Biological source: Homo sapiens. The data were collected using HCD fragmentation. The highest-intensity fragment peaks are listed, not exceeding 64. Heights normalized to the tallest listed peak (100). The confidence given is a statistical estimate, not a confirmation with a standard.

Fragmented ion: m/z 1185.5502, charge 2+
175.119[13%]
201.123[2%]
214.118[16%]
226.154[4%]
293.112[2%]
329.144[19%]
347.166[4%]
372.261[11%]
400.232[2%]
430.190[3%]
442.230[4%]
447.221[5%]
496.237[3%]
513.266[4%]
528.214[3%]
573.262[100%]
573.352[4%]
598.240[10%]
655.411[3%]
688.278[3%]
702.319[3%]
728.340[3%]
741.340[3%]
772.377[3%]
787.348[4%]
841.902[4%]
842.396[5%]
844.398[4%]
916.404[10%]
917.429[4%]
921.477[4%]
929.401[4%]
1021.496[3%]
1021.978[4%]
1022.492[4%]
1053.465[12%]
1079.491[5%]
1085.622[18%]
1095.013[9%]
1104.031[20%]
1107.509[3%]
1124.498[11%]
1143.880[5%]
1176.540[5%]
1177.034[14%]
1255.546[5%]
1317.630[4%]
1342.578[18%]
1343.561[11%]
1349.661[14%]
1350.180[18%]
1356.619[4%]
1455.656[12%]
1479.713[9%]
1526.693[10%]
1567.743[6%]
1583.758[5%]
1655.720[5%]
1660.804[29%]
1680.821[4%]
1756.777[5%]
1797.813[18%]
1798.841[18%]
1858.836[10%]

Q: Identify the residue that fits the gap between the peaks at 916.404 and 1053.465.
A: The gap comes to 137.061. The residue that fits is histidine (H), residue mass 137.059.

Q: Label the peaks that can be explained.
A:
  175.119 y1 +R
  347.166 y3 +GD
  573.262 y5 +PE
  688.278 y6 +D
  787.348 y7 +V
  916.404 y8 +E
  1053.465 y9 +H
  1124.498 y10 +A
  1255.546 y11 +M
  1342.578 y12 +S
  1455.656 y13 +L
  728.340 y13^2
  1526.693 y14 +A
  1655.720 y15 +E
  1756.777 y16 +T
  929.401 y17^2 +T
  1021.496 y19^2 +IA
  214.118 b2 +NV
  329.144 b3 +D
  442.230 b4 +I
  513.266 b5 +A
  844.398 b8 +TTE
  1317.630 b13
  1583.758 b15 +HE
  841.902 b16^2 +V
  1797.813 b17 +D
  496.237 b5-17
  1176.540 precursor-18^2
  1177.034 precursor-17^2
  201.123 int LS
  842.396 b16^2 M+1

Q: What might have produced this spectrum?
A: NVDIATTEALSMAHEVDPEGDR
Conf.: 0.99

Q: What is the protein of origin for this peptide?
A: Interferon-induced GTP-binding protein Mx2 (MX2, P20592), residues 267 to 288.

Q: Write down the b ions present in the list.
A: b2, b3, b4, b5, b8, b13, b15, b16 and b17.

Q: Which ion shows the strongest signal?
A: For m/z 573.262, the assignment is y5: the last 5 residues (PEGDR), charge 1+.